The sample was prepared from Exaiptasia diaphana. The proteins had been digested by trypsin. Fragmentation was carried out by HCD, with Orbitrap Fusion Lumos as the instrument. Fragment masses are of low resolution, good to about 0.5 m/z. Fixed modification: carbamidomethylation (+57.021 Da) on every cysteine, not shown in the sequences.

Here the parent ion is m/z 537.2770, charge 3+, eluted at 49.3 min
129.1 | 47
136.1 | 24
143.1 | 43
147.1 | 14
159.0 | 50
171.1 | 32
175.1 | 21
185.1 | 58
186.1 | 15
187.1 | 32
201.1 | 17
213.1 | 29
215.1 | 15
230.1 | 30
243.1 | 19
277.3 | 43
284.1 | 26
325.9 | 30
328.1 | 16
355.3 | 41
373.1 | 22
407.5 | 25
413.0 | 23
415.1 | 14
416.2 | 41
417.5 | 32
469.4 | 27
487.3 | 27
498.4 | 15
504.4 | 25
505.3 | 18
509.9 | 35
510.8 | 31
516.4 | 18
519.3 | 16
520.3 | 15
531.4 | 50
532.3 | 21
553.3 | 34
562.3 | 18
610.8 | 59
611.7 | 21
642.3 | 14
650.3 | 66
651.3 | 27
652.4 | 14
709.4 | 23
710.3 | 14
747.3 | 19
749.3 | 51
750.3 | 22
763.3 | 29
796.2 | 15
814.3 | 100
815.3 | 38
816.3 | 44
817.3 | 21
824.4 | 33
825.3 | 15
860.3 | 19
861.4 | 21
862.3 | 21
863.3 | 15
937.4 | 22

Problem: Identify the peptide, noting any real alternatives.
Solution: QNM(ox)PSVIDGVHALGR (prob. 99%)

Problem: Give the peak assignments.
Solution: 175.1 = y1, 416.2 = y4, 553.3 = y5, 277.3 = y5^2, 709.4 = y7, 355.3 = y7^2, 824.4 = y8, 413.0 = y8^2, 937.4 = y9, 469.4 = y9^2, 562.3 = y11^2, 610.8 = y12^2, 243.1 = b2, 487.3 = b4, 373.1 = b3-NH3, 215.1 = a2 or y2-NH3, 531.4 = prec-H2O^3, 825.3 = y8 M+1

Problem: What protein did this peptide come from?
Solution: Calponin-homology (CH) domain-containing protein (A0A913WXR1), residues 115 to 129.

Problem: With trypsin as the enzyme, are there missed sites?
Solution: The peptide contains none.